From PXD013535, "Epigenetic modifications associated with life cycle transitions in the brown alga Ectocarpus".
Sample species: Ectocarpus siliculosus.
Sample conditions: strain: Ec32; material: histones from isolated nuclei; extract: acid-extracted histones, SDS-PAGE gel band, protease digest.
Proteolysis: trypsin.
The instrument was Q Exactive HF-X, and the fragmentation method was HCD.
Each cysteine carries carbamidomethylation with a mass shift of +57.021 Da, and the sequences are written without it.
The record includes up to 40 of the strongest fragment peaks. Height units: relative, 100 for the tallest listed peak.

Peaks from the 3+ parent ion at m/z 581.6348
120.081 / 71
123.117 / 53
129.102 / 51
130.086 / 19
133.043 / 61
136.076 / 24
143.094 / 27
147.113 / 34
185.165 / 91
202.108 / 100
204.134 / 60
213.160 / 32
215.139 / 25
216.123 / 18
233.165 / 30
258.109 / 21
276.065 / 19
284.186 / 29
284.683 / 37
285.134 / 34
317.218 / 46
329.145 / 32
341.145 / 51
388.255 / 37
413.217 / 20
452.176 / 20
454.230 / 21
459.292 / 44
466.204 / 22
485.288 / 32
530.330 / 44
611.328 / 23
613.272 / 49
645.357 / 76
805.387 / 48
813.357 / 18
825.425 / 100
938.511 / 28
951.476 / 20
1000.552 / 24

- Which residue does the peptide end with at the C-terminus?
  That is lysine (K).

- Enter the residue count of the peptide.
  Length: 16 residues.

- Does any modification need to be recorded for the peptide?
  Modifications to report: none.

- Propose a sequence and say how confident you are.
  LVFHNVDLCDAAALGK, probability 99%

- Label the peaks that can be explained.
  120.081 F immonium | 129.102 y1-H2O | 130.086 y1-NH3 | 133.043 C(cam) immonium | 147.113 y1 | 185.165 a2 | 204.134 y2 | 213.160 b2 | 258.109 int. DAA | 276.065 int. CD | 285.134 int. FH | 317.218 y3 | 329.145 int. NVD | 388.255 y4 | 413.217 b7++ | 459.292 y5 | 466.204 int. HNVD | 530.330 y6 | 611.328 b5 | 645.357 y7 | 805.387 y8 | 825.425 b7 | 938.511 b8

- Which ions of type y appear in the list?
  y1, y2, y3, y4, y5, y6, y7 and y8.

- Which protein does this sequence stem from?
  UDP-glucose 4-epimerase (Esi_0132_0038, D8LEL5), residues 61 to 76.

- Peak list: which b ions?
  b2, b5, b7 and b8.

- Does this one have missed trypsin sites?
  No missed sites.